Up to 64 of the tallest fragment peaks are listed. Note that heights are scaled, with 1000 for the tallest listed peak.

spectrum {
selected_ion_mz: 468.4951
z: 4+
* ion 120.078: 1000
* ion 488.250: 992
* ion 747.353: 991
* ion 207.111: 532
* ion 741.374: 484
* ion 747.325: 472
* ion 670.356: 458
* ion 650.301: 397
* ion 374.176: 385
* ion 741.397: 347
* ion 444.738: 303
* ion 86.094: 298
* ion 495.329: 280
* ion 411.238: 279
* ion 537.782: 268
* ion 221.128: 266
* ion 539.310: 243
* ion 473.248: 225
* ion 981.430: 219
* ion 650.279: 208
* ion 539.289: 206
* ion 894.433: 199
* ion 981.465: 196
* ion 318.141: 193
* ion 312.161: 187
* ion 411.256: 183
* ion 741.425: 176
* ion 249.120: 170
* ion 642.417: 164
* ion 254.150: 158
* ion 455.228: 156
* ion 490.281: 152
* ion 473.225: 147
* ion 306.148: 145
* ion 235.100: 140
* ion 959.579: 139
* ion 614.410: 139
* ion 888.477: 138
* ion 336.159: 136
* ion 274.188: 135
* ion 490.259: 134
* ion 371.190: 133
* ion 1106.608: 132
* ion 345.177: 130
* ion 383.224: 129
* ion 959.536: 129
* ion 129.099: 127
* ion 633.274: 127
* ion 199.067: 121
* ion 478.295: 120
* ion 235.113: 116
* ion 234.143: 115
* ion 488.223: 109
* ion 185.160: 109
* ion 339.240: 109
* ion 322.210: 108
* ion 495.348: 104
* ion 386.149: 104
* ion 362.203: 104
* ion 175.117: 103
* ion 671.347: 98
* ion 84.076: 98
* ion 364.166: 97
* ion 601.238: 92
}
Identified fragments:
86.094  imm(L/I)
234.143  y2
254.150  int. PVG
322.210  b3-17
339.240  b3
345.177  y3-17
362.203  y3
374.176  y6^2
386.149  int. PC[Carbamidomethyl]Q
478.295  b5-17
490.259  y4
495.329  b5
601.238  int. PC[Carbamidomethyl]QQS
633.274  y5-17
650.301  y5
747.353  y6
959.536  b9-18
981.430  y8
1106.608  b10-18
Proposed peptides:
1. KLPVGFTFSFPC[Carbamidomethyl]QQSK (confidence 0.99)
Mods: carbamidomethylation on C12
Molecular formula: C87H131N21O23S
Calculated mass: 1869.9447 Da
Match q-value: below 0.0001
Stretches of unproven order: K1-P3, V4-G5, F6-F8, S9-F10, S15-K16

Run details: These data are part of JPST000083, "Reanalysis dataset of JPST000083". The sample was prepared from Homo sapiens. Conditions of this sample: strain: 414C2 induced pluripotent stem cell line; material: cells. Peptides were produced with trypsin as the protease. Acquisition was done on TripleTOF 5600.